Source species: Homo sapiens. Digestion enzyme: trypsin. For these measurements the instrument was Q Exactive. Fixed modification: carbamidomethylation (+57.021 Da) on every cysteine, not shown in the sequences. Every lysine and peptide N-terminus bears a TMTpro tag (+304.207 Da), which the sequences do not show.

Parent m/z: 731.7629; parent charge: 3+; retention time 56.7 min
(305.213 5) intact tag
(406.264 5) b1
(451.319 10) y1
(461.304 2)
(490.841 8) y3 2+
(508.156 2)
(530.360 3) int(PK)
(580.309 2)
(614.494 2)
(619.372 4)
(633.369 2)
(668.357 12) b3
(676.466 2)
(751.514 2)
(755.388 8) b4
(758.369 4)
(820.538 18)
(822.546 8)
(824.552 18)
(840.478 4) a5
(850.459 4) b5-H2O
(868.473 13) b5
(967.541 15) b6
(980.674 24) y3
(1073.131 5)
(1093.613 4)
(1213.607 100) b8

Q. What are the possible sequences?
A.
1. TFDSIVMDPKK [0.99]

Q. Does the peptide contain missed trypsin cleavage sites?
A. 1 in total, after K10.

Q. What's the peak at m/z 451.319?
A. The identity of the m/z 451.319 peak is y1: the last residue (K), charge 1+.

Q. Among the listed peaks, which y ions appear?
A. y1 and y3.

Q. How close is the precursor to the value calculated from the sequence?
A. Taking 731.7638 as the calculated m/z, the error equals -1.3 ppm.